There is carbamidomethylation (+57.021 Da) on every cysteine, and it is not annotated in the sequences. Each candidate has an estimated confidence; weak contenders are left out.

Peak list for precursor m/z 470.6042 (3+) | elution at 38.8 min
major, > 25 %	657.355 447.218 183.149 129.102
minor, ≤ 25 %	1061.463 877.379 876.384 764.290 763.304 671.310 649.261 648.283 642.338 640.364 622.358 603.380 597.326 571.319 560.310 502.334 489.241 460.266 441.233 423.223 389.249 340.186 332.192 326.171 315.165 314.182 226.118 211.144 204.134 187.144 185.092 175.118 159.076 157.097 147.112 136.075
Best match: AKPLETLPIDQGK
Confidence: very strong
Alternative assignments: n/a
Theoretical neutral mass: 1408.7926 Da | Error: -1.3 ppm | Matched intensity: 50% | Backbone bonds with an ion: 6 of 12 | Protein: Sulfide:quinone oxidoreductase, mitochondrial (A0A3Q0KGN3) | Residues: 434-446 | Measured neutral mass: 1408.791 Da | Stretches of unproven order: A1-T6, P8-I9
Labelled peaks:
129.102 y1-18
147.112 y1
204.134 y2
314.182 y3-18
315.165 y3-17
326.171 internal PID
332.192 y3
340.186 internal PLE
441.233 internal PLET
447.218 y4
597.326 y11-17^2
622.358 b6-18
640.364 b6
657.355 y6

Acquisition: Source species: Schistosoma mansoni. Experimental condition: material: esophageal fragment of adult worm; time: adult, 45 days after mouse infection. Digest: trypsin. The experiment used Q Exactive HF as its mass spectrometer.